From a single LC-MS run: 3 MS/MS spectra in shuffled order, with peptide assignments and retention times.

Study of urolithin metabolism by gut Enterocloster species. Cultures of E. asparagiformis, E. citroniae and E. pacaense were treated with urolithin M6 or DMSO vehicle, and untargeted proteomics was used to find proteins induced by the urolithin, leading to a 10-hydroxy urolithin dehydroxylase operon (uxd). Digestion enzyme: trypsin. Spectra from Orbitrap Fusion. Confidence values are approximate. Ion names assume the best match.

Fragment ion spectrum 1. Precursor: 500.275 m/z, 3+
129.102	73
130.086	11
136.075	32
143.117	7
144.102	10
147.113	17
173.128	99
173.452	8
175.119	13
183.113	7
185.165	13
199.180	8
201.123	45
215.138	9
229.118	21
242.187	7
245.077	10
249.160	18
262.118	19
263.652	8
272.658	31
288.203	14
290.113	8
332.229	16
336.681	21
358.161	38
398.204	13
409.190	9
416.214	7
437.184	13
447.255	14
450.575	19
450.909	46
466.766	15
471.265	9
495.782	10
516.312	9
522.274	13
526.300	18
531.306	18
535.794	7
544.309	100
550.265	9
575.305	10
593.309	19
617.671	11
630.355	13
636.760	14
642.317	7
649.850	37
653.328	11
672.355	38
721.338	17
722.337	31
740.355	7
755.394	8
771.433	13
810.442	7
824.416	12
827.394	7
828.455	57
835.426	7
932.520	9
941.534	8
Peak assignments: [(147.11, "y1 +K"), (332.23, "y3 +GK"), (447.26, "y4 +N[Deamidated]"), (544.31, "y5 +P"), (272.66, "y5 2+"), (771.43, "y8 +GGI"), (828.46, "y9 +G"), (941.53, "y10 +I"), (535.79, "y11 2+ +E"), (593.31, "y12 2+ +D"), (649.85, "y13 2+ +I"), (201.12, "b2 +TV"), (129.10, "y1-H2O"), (130.09, "y1-NH3"), (183.11, "b2-H2O"), (824.42, "b9-H2O"), (173.13, "a2"), (229.12, "internal-ID"), (245.08, "internal-DE"), (358.16, "internal-IDE"), (398.20, "internal-PN[Deamidated]GK")]
Best hit: TVIDEIGGGIPN[Deamidated]GKK
Confidence: 99%
Retention time: 83.7 min

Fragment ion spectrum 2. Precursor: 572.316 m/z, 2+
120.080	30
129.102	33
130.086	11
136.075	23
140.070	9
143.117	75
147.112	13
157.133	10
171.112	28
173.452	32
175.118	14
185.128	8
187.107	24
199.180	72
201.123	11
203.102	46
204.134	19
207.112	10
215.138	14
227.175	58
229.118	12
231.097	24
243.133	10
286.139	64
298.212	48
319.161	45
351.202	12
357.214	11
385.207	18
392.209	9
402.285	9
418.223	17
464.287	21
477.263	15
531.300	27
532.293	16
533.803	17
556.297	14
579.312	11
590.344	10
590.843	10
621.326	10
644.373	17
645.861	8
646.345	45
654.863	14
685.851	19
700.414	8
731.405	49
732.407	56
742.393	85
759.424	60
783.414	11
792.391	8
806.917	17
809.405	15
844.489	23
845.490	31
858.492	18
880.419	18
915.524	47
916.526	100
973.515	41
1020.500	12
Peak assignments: [(147.11, "y1 +K"), (204.13, "y2 +G"), (319.16, "y3 +N[Deamidated]"), (646.35, "y6 +DLV"), (759.42, "y7 +L"), (858.49, "y8 +V"), (973.52, "y9 +D"), (171.11, "b2 +GI"), (286.14, "b3 +D"), (385.21, "b4 +V"), (129.10, "y1-H2O"), (130.09, "y1-NH3"), (187.11, "y2-NH3"), (742.39, "y7-NH3"), (143.12, "a2"), (357.21, "a4")]
Best hit: GIDVLDLVN[Deamidated]GK
Confidence: 99%
Retention time: 117.2 min

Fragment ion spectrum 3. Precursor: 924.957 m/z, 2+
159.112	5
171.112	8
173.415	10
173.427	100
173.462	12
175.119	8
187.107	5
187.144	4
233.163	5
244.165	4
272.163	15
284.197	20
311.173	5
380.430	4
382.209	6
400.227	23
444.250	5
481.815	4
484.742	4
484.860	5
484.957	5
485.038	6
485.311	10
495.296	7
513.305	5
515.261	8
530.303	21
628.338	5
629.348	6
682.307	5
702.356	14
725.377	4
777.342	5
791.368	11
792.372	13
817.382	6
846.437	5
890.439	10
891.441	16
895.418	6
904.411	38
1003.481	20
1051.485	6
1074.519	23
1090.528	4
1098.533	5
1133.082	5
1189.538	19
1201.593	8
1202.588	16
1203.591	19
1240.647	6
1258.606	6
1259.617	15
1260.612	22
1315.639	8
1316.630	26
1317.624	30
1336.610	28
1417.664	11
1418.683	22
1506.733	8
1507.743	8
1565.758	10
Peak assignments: [(175.12, "y1 +R"), (530.30, "y4 +NIQ"), (702.36, "y6 +GN[Deamidated]"), (817.38, "y7 +D"), (904.41, "y8 +S"), (1003.48, "y9 +V"), (1074.52, "y10 +A"), (1189.54, "y11 +D"), (1336.61, "y12 +F"), (1506.73, "y14 +GL"), (272.16, "b3 +TGI"), (513.31, "b6 +AGL"), (846.44, "b9 +FDA"), (382.21, "b5-H2O"), (495.30, "b6-H2O"), (244.17, "a3"), (485.31, "a6"), (1507.74, "y14 iso1")]
Best hit: TGIAGLFDAVSDGN[Deamidated]NIQR
Confidence: 95%
Retention time: 123.2 min